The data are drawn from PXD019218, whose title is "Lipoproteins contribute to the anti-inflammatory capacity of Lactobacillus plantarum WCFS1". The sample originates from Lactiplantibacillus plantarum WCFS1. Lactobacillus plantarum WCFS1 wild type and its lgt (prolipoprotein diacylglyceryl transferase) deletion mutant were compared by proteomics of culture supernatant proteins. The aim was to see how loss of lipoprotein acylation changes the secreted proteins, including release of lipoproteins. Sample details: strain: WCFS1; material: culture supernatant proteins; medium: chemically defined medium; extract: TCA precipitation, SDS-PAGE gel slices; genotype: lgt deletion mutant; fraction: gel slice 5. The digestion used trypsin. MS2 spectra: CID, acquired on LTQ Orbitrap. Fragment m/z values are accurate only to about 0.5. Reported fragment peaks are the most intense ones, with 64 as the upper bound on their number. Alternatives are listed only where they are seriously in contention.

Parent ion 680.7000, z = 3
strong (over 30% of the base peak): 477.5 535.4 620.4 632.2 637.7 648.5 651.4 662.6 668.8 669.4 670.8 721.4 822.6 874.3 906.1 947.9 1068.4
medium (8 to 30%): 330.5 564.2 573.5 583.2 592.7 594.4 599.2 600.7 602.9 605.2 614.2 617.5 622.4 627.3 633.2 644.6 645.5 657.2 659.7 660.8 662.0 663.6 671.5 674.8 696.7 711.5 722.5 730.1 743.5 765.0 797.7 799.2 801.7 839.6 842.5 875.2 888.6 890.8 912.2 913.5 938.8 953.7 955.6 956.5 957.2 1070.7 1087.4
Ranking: {"QTTLRQMLDMTTGFRLK": "high"}
PTMs: none
Formula: C87H150N26O26S2
Monoisotopic mass: 2039.0656 Da
Explained intensity: 30%
Bonds covered: 10 of 16
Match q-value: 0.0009
Observed mass: 2039.078 Da
Residues whose order the peaks leave open: Q1-T2, T3-L4, R5-Q6, M7-L8, G13-R15
Peaks accounted for: {"y5": 620.4, "y6": 721.4, "y7": 822.6, "y8": 953.7, "y8 2+": 477.5, "y9": 1068.4, "y11 2+": 657.2, "y13 2+": 799.2, "y15 2+": 906.1, "b9": 1087.4, "b15 2+": 890.8, "b16 2+": 947.9, "b11-H2O 2+": 651.4, "prec-H2O 3+": 674.8, "y6 isotope": 722.5}